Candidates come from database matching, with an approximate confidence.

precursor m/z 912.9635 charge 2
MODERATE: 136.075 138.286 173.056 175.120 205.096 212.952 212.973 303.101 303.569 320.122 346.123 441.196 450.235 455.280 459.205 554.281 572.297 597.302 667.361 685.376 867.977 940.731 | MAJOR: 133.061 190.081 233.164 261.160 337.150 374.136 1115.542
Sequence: ETDLLLDDSLLFLFGN (99%)
PTMs: none
Elemental formula: C84H129N17O28
Mass error: -3.8 ppm
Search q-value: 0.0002
From protein: Peroxiredoxin-5, mitochondrial (PRDX5, Q9BGI1)
Residues: 165-180
Protein's organism: Bos taurus
Neutral mass: 1823.912 Da
Termini: one end was not made by the enzyme
Order taken from the database: E1-D3, D7-L10
Assignments: 337.150 (y3); 190.081 (y2); 133.061 (y1); 261.160 (int. LF); 233.164 (int. LF-CO); 1115.542 (b10); 441.196 (b4-H2O); 346.123 (b3); 554.281 (b5-H2O); 572.297 (b5); 173.056 (y2-NH3); 205.096 (int. FG); 597.302 (y5); 685.376 (b6); 667.361 (b6-H2O); 450.235 (y4); 320.122 (y3-NH3); 459.205 (b4)

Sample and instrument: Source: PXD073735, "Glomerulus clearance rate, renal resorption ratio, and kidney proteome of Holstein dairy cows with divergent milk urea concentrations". Organism(s): Bos taurus. Conditions of this sample: strain: German Holstein; material: kidney cortex and medulla; medium: total mixed ration, 15% crude protein. For digestion, trypsin was used. The measurements were made on Q Exactive HF.